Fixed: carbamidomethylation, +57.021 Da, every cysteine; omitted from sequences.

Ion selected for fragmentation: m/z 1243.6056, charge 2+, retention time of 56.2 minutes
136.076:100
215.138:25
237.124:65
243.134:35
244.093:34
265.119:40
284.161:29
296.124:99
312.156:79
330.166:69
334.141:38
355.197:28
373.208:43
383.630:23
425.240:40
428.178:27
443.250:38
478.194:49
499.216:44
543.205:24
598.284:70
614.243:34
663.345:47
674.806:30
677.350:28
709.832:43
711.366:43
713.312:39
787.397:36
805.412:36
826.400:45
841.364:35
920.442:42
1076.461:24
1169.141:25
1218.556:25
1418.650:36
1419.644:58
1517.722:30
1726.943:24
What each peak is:
m/z 296.124: y2 +YN
m/z 243.134: b2 +LE
m/z 330.166: b3 +S
m/z 443.250: b4 +I
m/z 677.350: b6 +YA
m/z 805.412: b7 +Q
m/z 920.442: b8 +D
m/z 1218.556: b11 +PSN
m/z 1418.650: b13 +EA
m/z 1517.722: b14 +V
m/z 312.156: b3-H2O
m/z 425.240: b4-H2O
m/z 787.397: b7-H2O
m/z 215.138: a2
m/z 237.124: internal TY-CO
m/z 244.093: internal QD
m/z 265.119: internal TY
m/z 373.208: internal STLA
m/z 428.178: internal QDPS
m/z 478.194: internal YAQD
m/z 499.216: internal PSNEA
m/z 598.284: internal PSNEAV
m/z 136.076: immonium Y
m/z 1419.644: b13 13C
Proposed peptides:
#1 LESIYAQDPSNEAVLSTLASTYN (90%)
PTMs: none
Calculated mass: 2485.1860 Da
Intensity explained: 68%
Backbone bonds with an ion: 10 of 22
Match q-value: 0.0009
Termini: one end was not made by the enzyme
Residues the ladder does not order: L1-E2, Y5-A6, P9-N11, E12-A13, L15-T21, Y22-N23

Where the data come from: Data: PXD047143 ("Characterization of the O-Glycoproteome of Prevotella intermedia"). Sample organism: Prevotella intermedia ATCC 25611 = DSM 20706. The sample: strain: ATCC 25611. Digestion enzyme: trypsin. Acquisition instrument: Orbitrap Fusion Lumos.